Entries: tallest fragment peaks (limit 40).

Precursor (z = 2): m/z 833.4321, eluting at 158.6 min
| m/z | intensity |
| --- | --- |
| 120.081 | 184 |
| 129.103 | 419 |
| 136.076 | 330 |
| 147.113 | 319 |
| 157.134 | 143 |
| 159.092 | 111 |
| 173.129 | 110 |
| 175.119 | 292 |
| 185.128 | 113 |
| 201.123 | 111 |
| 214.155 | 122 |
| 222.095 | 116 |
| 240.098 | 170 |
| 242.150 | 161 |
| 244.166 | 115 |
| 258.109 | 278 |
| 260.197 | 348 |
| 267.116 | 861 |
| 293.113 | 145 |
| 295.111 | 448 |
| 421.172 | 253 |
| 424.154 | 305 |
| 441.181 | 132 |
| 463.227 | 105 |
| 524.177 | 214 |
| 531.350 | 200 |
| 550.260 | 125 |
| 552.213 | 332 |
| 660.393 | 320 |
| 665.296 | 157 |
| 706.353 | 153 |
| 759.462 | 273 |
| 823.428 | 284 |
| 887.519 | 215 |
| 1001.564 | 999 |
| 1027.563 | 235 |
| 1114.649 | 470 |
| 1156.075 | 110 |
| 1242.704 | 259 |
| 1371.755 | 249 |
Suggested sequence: MYEQINQVETAVLK, probability 99%
Elemental formula: C73H120N18O24S; Calculated monoisotopic mass: 1664.8444 Da; Precursor mass error: +3.2 ppm; Share of listed intensity explained: 74%; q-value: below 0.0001; Protein match: Titin (clone 1.14, B7Z0I8); Precursor neutral mass: 1664.850 Da; Order not fixed by the main ion series: M1-Y2, T10-V12
Identified fragments: 147.11: y1, 260.20: y2, 531.35: y5, 660.39: y6, 759.46: y7, 887.52: y8, 1001.56: y9, 1114.65: y10, 1242.70: y11, 1371.76: y12, 295.11: b2, 424.15: b3, 552.21: b4, 665.30: b5, 129.10: y1-H2O, 267.12: a2, 214.16: int QI-CO, 240.10: int EQ-H2O, 242.15: int QI, 258.11: int EQ, 293.11: int YE, 421.17: int YEQ, 136.08: imm. Y

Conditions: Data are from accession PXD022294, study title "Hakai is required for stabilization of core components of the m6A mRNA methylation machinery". Source organism: Drosophila melanogaster. The sample: strain: S2R+; material: cells; genotype: control knockdown (lacZ dsRNA). The digest was prepared with trypsin. MS2 spectra: HCD, acquired on Q Exactive Plus.